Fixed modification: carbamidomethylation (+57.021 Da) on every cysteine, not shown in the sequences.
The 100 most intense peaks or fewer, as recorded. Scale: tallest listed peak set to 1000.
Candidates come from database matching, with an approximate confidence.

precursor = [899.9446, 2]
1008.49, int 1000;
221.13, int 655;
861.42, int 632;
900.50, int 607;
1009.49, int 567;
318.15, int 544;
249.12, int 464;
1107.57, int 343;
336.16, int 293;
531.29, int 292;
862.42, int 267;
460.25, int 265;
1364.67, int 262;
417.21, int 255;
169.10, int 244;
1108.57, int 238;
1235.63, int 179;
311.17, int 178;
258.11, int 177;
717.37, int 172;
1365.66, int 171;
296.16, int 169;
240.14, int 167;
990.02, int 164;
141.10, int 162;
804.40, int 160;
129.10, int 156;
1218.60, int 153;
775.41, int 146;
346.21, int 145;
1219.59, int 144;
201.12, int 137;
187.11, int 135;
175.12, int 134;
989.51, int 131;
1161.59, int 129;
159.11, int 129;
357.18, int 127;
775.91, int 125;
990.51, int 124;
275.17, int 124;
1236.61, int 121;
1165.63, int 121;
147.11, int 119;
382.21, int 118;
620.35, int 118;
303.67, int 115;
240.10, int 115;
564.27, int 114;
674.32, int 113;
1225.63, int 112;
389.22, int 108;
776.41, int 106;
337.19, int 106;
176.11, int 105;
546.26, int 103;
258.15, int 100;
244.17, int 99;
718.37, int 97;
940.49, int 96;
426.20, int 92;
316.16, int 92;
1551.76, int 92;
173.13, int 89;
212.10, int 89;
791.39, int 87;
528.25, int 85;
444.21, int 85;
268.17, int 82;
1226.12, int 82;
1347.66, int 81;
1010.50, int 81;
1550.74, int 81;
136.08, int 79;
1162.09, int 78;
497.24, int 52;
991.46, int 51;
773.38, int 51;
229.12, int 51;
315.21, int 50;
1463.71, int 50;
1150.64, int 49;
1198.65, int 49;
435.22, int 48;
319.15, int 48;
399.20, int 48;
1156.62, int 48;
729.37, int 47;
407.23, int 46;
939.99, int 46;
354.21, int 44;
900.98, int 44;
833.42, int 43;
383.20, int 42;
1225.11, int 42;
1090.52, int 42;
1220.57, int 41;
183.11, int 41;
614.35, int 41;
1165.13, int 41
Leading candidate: TFSVEQVFGSWANAQK
Confidence: firm, 99%
Runners-up: none
Modified residues: none; Chemical formula: C82H119N21O25; Calculated mass: 1797.8686 Da; Mass error: +3.4 ppm; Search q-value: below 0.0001; Neutral mass: 1797.875 Da; Residues whose order the peaks leave open: T1-F2
Peak annotations:
- 129.10: y1-H2O
- 147.11: y1
- 159.11: int SV-CO
- 169.10: int SV-H2O
- 187.11: int SV
- 201.12: int VE-CO
- 221.13: a2
- 229.12: int VE
- 240.10: int EQ-H2O
- 249.12: b2
- 258.11: int EQ
- 258.15: y2-NH3
- 275.17: y2
- 318.15: b3-H2O
- 319.15: b3-H2O isotope
- 336.16: b3
- 346.21: y3
- 357.18: int VEQ
- 407.23: a4
- 417.21: b4-H2O
- 435.22: b4
- 444.21: int SVEQ
- 460.25: y4
- 531.29: y5
- 546.26: b5-H2O
- 564.27: b5
- 674.32: b6-H2O
- 717.37: y6
- 718.37: y6 isotope
- 773.38: b7-H2O
- 791.39: b7
- 804.40: y7
- 861.42: y8
- 862.42: y8 isotope
- 991.46: y9-NH3
- 1008.49: y9
- 1009.49: y9 isotope
- 1010.50: y9 2nd isotope
- 1090.52: y10-NH3
- 1107.57: y10
- 1108.57: y10 isotope
- 1218.60: y11-NH3
- 1235.63: y11
- 1347.66: y12-NH3
- 1364.67: y12
- 1463.71: y13
- 1550.74: y14

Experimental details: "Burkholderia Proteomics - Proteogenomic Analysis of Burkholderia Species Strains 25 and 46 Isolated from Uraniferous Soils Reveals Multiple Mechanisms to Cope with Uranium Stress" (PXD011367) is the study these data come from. Source species: Burkholderia sp. H5.7(2011). Sample details: strain: SRS-46; genome: SAMN08567954; material: cells; treatment: untreated (no uranium); dose: 0 µM uranium; time: 1 day; medium: 4 M medium with 0.04% yeast extract. The peptides result from digestion with trypsin. Recorded on Q Exactive.